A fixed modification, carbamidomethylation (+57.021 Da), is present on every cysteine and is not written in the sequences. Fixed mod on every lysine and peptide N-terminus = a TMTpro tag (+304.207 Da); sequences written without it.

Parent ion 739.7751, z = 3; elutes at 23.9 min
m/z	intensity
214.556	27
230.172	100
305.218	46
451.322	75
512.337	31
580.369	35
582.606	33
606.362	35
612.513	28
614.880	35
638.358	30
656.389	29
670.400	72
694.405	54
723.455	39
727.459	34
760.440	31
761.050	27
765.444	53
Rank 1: KASQTSQLANEK (prob. 99%)
Monoisotopic mass: 2216.2946 Da | Error: +4.0 ppm | Share of listed intensity explained: 46% | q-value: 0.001 | From protein: Rho-associated protein kinase 1 (Rock1, P70335) | Protein positions: 528-539 | Taxon: Mus musculus | Neutral mass: 2216.303 Da | Order taken from the database: K1-S6
Identified fragments:
305.218 → whole tag
451.322 → y1
580.369 → y2
606.362 → b6++
670.400 → b7++
694.405 → y3
765.444 → y4

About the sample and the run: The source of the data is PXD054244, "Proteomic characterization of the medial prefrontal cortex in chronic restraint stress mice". Species of origin: Mus musculus. Cleaved with trypsin. The instrument in this experiment was Orbitrap Fusion Lumos.